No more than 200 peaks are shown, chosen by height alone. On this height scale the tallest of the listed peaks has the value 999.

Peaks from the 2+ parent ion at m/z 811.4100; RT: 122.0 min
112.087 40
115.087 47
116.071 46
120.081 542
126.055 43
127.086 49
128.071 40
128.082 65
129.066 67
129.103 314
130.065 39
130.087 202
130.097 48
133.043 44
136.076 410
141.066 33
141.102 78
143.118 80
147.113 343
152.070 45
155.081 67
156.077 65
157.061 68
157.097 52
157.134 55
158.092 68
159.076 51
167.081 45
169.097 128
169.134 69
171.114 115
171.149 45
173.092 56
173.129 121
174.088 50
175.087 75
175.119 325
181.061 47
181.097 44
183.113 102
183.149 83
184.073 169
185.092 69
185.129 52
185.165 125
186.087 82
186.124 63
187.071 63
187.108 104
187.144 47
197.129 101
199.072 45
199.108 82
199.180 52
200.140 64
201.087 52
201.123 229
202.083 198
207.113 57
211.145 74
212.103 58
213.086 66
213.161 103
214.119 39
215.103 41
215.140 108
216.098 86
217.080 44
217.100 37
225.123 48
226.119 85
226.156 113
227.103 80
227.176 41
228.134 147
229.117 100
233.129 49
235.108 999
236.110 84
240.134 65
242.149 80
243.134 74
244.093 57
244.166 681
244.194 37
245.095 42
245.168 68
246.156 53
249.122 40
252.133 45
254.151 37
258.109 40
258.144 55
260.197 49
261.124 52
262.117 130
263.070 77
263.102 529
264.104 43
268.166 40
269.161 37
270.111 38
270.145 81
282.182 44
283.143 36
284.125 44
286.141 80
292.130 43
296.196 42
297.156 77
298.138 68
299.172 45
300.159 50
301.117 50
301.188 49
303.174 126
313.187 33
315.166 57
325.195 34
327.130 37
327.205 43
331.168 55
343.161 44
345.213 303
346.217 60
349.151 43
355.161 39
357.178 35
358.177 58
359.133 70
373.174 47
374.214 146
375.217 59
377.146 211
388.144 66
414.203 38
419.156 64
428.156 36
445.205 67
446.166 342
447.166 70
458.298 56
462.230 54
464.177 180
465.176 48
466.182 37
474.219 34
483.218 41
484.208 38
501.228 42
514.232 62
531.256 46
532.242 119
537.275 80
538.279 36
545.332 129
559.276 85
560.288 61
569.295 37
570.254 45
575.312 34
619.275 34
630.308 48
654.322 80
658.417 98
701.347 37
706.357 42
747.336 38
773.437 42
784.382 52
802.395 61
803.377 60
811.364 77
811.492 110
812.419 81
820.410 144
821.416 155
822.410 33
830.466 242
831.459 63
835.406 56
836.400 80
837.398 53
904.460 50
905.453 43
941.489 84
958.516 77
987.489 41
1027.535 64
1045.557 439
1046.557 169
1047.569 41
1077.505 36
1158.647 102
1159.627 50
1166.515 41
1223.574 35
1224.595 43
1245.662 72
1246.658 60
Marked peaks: 147.113 [y1], 244.166 [y2], 345.213 [y3], 458.298 [y4], 545.332 [y5], 658.417 [y6], 773.437 [y7], 830.466 [y8], 958.516 [y9], 1045.557 [y10], 1158.647 [y11], 1245.662 [y12], 263.102 [b2], 377.146 [b3], 464.177 [b4], 129.103 [y1-H2O], 130.087 [y1-NH3], 226.156 [y2-H2O], 327.205 [y3-H2O], 941.489 [y9-NH3], 1027.535 [y10-H2O], 359.133 [b3-H2O], 446.166 [b4-H2O], 235.108 [a2], 349.151 [a3], 802.395 [precursor-H2O++], 158.092 [internal QG-CO], 171.114 [internal TP-CO], 173.129 [internal SL-CO], 174.088 [internal NS-CO], 181.097 [internal TP-H2O], 183.113 [internal SL-H2O], 184.073 [internal NS-H2O], 186.087 [internal QG], 187.144 [internal LT-CO], 197.129 [internal LT-H2O], 199.108 [internal TP], 201.123 [internal SL], 202.083 [internal NS], 215.140 [internal LT], 216.098 [internal SQ], 229.117 [internal DL], 262.117 [internal FN], 286.141 [internal GDL], 297.156 [internal NSL-H2O], 301.117 [internal QGD], 315.166 [internal NSL], 373.174 [internal GDLS], 388.144 [internal SQGD], 120.081 [imm. F], 236.110 [a2 M+1], 245.168 [y2 M+1], 264.104 [b2 M+1], 346.217 [y3 M+1], 447.166 [b4-H2O M+1], 465.176 [b4 M+1], 1046.557 [y10 M+1], 1047.569 [y10 M+2], 1246.658 [y12 M+1]
Assignment: DFNSLSQGDLSLTPK
Posterior probability: 99%
Other possibilities: nothing close
Modified residues: none
Formula: C70H112N18O26
Share of listed intensity explained: 51%
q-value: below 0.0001
Source protein: SSD domain-containing protein (ptr-4, Q95YD0)
Protein's organism: Caenorhabditis elegans
Observed mass: 1620.805 Da
Order not fixed by the main ion series: D1-F2

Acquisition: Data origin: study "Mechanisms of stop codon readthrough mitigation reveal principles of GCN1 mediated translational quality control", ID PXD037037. The study's record names Caenorhabditis elegans and Homo sapiens. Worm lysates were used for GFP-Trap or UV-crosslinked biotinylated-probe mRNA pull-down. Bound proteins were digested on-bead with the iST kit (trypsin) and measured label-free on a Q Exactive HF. The enzyme used for digestion was trypsin. Instrument: Q Exactive HF, HCD.